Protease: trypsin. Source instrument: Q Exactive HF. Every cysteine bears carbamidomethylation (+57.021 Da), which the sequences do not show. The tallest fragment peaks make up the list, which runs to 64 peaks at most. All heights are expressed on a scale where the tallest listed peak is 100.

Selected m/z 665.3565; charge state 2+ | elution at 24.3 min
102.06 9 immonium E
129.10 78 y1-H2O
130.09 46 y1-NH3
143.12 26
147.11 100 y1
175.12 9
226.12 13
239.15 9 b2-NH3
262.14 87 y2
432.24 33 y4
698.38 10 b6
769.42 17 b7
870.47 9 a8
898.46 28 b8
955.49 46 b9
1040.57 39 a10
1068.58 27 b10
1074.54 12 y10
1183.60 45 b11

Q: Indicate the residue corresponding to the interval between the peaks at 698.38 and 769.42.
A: The observed gap, 71.04, agrees with the residue mass of alanine (A), 71.04.

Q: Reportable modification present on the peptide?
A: No, none to report.

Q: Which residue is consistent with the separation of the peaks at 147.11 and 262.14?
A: A gap of 115.03 fits aspartate (D), residue mass 115.03.

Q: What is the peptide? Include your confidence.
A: VRLEAEAEGLDK - 99%

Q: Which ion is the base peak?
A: Peak m/z 147.11 -> y1: the last residue (K), charge 1+.

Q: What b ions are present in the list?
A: b6, b7, b8, b9, b10 and b11.